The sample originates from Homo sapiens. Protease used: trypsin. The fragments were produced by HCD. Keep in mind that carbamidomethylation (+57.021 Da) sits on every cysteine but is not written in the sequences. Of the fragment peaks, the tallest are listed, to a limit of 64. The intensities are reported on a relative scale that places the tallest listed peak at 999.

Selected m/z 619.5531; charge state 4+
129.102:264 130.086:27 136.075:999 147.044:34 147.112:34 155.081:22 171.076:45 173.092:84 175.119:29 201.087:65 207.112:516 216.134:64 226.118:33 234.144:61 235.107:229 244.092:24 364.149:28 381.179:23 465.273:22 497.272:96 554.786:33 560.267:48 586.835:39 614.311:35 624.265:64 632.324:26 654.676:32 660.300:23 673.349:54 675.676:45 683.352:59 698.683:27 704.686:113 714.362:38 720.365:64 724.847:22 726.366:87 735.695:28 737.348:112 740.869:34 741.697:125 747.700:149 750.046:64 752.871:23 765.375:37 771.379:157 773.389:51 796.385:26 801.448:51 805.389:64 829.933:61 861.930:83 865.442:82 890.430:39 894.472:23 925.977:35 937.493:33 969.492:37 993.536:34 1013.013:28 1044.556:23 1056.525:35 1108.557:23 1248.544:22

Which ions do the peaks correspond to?
147.112,y1 +K
234.144,y2 +S
381.179,y3 +M[Oxidation]
624.265,y5 +NE
737.348,y6 +I
865.442,y7 +K
993.536,y8 +K
497.272,y8++
1108.557,y9 +D
554.786,y9++
740.869,y12++ +EDK
805.389,y13++ +E
861.930,y14++ +L
925.977,y15++ +K
969.492,y16++ +S
1013.013,y17++ +S
675.676,y17+++
1056.525,y18++ +S
704.686,y18+++
747.700,y19+++ +E
771.379,y20+++ +A
235.107,b2 +YA
364.149,b3 +E
129.102,y1-H2O
130.086,y1-NH3
216.134,y2-H2O
560.267,y5-CH4SO
673.349,y6-CH4SO
801.448,y7-CH4SO
465.273,y8-CH4SO++
773.389,y13-CH4SO++
796.385,y13-H2O++
829.933,y14-CH4SO++
937.493,y16-CH4SO++
207.112,a2
173.092,int AE-CO
201.087,int AE
244.092,int NE
136.075,imm. Y

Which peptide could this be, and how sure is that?
YAESSSKLEEDKDKKINEM[Oxidation]SK
Probability correct: 0.99

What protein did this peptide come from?
Ankycorbin (RAI14, Q9P0K7), residues 869 to 889.

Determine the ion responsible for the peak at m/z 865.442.
That peak, m/z 865.442, is y7: the last 7 residues (KINEMSK), charge 1+.